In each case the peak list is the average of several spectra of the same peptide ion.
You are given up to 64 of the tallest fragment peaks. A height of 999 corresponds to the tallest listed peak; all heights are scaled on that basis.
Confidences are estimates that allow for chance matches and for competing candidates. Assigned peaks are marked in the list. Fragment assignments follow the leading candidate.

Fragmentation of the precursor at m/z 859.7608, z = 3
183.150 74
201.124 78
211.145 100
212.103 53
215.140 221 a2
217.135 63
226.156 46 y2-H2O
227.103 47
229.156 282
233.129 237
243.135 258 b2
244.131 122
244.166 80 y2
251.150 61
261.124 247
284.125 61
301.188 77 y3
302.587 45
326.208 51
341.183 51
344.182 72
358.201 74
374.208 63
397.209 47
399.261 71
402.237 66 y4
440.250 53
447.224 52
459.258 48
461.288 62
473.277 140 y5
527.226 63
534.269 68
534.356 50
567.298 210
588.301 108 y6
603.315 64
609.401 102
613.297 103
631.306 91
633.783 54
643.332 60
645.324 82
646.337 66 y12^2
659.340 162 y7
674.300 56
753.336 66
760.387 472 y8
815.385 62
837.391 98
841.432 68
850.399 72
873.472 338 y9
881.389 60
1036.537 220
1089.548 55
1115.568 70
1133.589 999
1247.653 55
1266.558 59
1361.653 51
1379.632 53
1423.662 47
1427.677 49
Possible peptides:
1) IELSSAQQTDVNLPY[+44.9851]ITADATGPK - 0.90
Calculated mass: 2576.2606 Da; Bond coverage: 10 of 23; Protein match: Chaperone protein DnaK (dnaK, P0A6Y8); Protein positions: 271-294; Species: Escherichia coli; Order not shown by the fragments: I1-E2, L3-N12, L13-Y15, P23-K24

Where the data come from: Origin (species): Escherichia coli. The experiment used HCD for fragmentation.